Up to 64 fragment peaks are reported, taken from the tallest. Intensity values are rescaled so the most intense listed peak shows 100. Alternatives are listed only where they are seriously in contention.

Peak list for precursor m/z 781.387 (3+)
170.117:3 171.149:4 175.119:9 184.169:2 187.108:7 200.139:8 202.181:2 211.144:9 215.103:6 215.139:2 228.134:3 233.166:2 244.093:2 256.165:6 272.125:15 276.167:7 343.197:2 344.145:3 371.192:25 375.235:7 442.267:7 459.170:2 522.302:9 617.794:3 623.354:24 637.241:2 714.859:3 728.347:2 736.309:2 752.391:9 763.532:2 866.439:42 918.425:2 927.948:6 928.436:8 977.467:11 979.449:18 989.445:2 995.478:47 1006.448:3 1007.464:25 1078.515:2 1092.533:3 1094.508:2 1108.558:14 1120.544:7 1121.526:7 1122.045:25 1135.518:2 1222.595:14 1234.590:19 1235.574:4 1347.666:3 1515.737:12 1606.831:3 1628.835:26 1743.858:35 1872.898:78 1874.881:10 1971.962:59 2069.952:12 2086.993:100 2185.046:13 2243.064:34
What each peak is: y(1)+ +R = 175.12; y(2)+ +T = 276.17; y(3)+ +V = 375.24; y(4)+ +F = 522.30; y(5)+ +T = 623.35; y(6)+ +E = 752.39; y(7)+ +N = 866.44; y(8)+ +E = 995.48; y(9)+ +I = 1108.56; y(10)+ +N = 1222.60; y(14)+ = 1606.83; y(15)+ +D[+21.9819] = 1743.86; y(16)+ +E = 1872.90; y(17)+ +V = 1971.96; y(18)+ +D = 2086.99; y(20)+ +GV = 2243.06; y(20)++ = 1122.05; b(3)+ +VGV = 256.17; b(4)+ +D = 371.19; b(7)+ +VED[+21.9819] = 736.31; b(10)+ +ISA = 1007.46; b(11)+ +I = 1120.54; b(12)+ +N = 1234.59; b(13)+ +I = 1347.67; y(8)-H2O+ = 977.47; y(16)-H2O++ = 927.95; y(16)-NH3++ = 928.44; y(18)-NH3+ = 2069.95; b(9)-H2O+ = 918.43; b(10)-H2O+ = 989.45; a(4)+ = 343.20; int VD-CO = 187.11; int IN-CO = 200.14; int VD = 215.10; int IN = 228.13; int EN = 244.09; int GVD = 272.13; int DVE = 344.15
Best match: VGVDVEDISAINIENETFVTR, carrying a sodium ion in place of a proton (+21.982 Da) at an undetermined site 0.90

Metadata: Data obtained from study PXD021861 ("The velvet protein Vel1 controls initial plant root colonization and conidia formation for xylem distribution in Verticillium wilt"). The origin of the sample is Verticillium dahliae JR2. The sample: strain: JR2; material: mycelium; medium: potato dextrose medium; time: 72 h growth; extract: GFP-Trap affinity pull-down. Protein cleavage by trypsin. For these measurements the instrument was Q Exactive HF. Peaks come from MaxQuant's processed lists, in which most multiply charged fragments are given as 1+.